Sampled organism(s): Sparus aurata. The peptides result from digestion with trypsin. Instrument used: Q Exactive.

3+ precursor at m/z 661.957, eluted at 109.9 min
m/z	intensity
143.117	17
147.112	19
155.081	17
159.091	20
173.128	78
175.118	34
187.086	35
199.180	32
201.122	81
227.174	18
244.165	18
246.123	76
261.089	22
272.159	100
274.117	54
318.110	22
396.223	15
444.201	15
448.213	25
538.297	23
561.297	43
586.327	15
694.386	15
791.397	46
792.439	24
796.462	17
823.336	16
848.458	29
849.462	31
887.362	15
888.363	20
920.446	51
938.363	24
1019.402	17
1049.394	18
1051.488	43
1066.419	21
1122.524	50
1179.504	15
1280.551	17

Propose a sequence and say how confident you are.
SWMEGLTLQDYSEHC[+57.0215]K [99%]

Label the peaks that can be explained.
{"y1": 147.11, "immonium W": 159.09, "a2": 246.12, "GLT internal": 272.16, "b2": 274.12, "MEG internal": 318.11, "y3": 444.20, "y6": 823.34, "y7": 938.36, "y8-NH3": 1049.39, "y8": 1066.42, "y9": 1179.50, "y10": 1280.55}

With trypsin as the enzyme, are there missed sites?
No, none.

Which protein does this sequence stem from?
26S proteasome non-ATPase regulatory subunit 14 (PSMD14, A0A671XQ07), residues 224 to 239.

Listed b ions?
b2.